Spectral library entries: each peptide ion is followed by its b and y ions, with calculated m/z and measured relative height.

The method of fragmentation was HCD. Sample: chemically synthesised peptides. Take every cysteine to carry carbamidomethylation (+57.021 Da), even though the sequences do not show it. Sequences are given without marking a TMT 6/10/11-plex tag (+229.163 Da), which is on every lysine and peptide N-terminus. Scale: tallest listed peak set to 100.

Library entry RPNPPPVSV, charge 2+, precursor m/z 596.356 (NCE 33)
118.086 5 y1
205.118 32 y2
347.714 15 b4++
386.271 17 b1
396.240 77 b5++
401.239 5 y4
444.766 57 b6++
494.301 100 b7++
498.292 21 y5
537.817 69 b8++
595.345 45 y6
597.367 43 b3
694.420 7 b4
791.473 2 b5
806.441 3 y8
987.594 15 b7
1074.626 2 b8

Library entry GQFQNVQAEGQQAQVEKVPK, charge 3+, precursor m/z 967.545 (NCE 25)
415.250 5 b2
465.331 20 y4++
473.328 100 y2
529.852 10 y5++
562.319 5 b3
572.397 15 y3
579.387 10 y6++
643.416 10 y7++
678.934 10 y8++
690.377 10 b4
742.964 5 y9++
804.420 10 b5
835.504 25 y11++
900.025 5 y12++
903.489 20 b6
929.655 10 y4
935.544 15 y13++
999.573 15 y14++
1031.547 15 b7
1049.107 5 y15++
1058.697 15 y5
1102.584 10 b8
1106.129 10 y16++
1157.766 10 y6
1165.119 30 b17++
1170.158 5 y17++
1214.653 100 b18++
1231.627 20 b9
1285.824 5 y7
1356.861 5 y8

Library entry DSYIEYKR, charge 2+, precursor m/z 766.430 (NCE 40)
175.119 89 y1
345.197 91 b1
432.229 59 b2
532.377 10 y2
550.819 16 y6++
594.335 76 y7++
595.292 90 b3
679.374 32 b7++
695.440 52 y3
708.377 51 b4
824.483 18 y4
837.419 84 b5
937.567 14 y5
1000.482 29 b6
1100.630 23 y6
1187.662 100 y7

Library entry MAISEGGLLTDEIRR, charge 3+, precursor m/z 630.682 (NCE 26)
175.119 50 y1
222.656 25 y3++
287.177 100 y4++
565.320 50 y10++
858.464 50 b14++
875.449 25 b7